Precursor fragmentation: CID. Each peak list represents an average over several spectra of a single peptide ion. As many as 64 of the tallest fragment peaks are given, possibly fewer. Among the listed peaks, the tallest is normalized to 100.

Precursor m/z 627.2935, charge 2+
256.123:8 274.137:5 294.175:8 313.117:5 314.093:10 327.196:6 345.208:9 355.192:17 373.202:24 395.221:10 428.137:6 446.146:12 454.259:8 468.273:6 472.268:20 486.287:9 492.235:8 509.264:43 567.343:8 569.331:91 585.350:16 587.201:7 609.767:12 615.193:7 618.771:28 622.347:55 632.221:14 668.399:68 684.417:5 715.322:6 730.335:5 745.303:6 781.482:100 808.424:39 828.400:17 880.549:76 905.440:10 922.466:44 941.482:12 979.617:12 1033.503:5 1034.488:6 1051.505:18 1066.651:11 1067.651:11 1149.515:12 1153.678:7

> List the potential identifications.
DSENWLNTFK
Match confidence: very strong, 99%

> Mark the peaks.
{"294.175": "y2", "314.093": "b3-H2O", "395.221": "y3", "428.137": "b4-H2O", "446.146": "b4", "492.235": "y4-NH3", "509.264": "y4", "615.193": "b5-NH3", "618.771": "parent-NH3^2", "622.347": "y5", "632.221": "b5", "745.303": "b6", "808.424": "y6", "905.440": "y7-NH3", "922.466": "y7", "1033.503": "y8-H2O", "1034.488": "y8-NH3", "1051.505": "y8"}

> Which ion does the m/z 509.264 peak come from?
m/z: 509.264 | Ion: y4 | Description: the last 4 residues (NTFK), charge 1+

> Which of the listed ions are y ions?
y2, y3, y4, y5, y6, y7 and y8.

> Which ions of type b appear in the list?
b4, b5 and b6.